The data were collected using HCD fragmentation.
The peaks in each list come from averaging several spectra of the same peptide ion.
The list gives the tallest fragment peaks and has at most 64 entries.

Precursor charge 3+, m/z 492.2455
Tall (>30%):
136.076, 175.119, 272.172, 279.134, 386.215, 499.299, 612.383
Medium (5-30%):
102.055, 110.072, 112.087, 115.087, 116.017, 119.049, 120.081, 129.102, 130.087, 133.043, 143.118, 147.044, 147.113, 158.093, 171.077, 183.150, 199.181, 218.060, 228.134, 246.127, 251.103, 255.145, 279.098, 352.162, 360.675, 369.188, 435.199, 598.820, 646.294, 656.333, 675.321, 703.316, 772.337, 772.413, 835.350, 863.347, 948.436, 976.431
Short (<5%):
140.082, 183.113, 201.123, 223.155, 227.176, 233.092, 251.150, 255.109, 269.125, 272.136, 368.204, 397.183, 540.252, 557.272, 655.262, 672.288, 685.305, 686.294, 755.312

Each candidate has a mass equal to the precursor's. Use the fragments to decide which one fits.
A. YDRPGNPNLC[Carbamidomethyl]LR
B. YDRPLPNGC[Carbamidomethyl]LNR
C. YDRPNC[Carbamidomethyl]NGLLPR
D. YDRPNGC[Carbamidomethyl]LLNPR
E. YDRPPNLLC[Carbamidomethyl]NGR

D fits best.

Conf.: 0.99
Matched peaks:
y1+	175.119
y2+	272.172
y3+	386.215
y4+	499.299
y5+	612.383
y6+	772.413
y10++	598.820
y11++	656.333
b2+	279.098
b3+	435.199
b5+	646.294
b6+	703.316
b6++	352.162
b7+	863.347
b8+	976.431
y1-NH3+	158.093
y2-NH3+	255.145
y3-H2O+	368.204
y3-NH3+	369.188
b6-H2O+	685.305
b6-NH3+	686.294
a2+	251.103
a6+	675.321
a7+	835.350
a8+	948.436
int. LL-CO	199.181
int. GC[Carbamidomethyl]	218.060
int. LL	227.176
int. LN	228.134
int. PNG	269.125
int. DR	272.136
immonium R-NH3	112.087
immonium C(cam)	133.043
immonium Y	136.076